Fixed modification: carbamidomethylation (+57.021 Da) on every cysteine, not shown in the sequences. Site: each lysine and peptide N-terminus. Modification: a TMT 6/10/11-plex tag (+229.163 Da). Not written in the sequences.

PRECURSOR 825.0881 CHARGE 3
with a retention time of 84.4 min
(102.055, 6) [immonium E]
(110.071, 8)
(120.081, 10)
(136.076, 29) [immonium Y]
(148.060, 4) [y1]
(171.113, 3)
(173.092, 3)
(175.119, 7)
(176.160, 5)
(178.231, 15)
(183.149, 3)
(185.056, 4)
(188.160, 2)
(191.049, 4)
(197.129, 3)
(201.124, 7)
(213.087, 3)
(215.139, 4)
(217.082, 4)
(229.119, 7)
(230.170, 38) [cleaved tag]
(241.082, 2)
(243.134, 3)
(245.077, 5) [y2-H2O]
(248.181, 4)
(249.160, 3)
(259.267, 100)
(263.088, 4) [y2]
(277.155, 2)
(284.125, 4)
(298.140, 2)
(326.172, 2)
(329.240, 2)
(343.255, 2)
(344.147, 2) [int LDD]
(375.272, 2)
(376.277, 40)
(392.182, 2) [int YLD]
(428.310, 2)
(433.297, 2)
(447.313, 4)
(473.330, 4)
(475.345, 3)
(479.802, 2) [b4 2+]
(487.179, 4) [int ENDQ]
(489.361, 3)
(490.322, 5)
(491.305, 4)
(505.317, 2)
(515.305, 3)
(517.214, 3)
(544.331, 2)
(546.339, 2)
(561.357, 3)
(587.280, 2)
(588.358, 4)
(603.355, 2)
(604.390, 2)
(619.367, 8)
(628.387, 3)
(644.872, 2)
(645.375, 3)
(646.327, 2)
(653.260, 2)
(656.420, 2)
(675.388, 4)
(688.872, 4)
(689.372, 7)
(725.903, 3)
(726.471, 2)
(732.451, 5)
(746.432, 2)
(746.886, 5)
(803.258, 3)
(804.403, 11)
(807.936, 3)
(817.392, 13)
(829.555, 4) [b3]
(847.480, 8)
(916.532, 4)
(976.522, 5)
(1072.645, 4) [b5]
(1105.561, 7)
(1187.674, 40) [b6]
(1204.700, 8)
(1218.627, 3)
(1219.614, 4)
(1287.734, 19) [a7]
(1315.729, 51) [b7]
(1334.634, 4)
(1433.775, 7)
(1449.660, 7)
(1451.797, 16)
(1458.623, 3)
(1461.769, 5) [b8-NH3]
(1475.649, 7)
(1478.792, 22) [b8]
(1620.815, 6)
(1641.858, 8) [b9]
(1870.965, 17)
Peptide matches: {"KIEENDQYYLDLLDDE": "high"}
Modified residues: only the fixed ones; Molecular formula: C104[13C]8H171N21[15N]2O39; Cleavages seen: 9 of 15; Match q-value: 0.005; Source protein: Immunity protein YxxD (yxxD, P40737); Organism: Bacillus subtilis; Precursor neutral mass: 2472.242 Da

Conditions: The sample was obtained from Bacillus subtilis PY79. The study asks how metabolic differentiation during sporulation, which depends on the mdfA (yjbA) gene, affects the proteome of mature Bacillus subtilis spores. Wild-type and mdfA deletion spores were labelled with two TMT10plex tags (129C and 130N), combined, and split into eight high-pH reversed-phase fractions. Sample conditions: strain: PY79; material: mature spores; extract: high pH reversed-phase peptide fraction; fraction: 1. Enzymatic digestion was performed using trypsin. Source instrument: Orbitrap Fusion.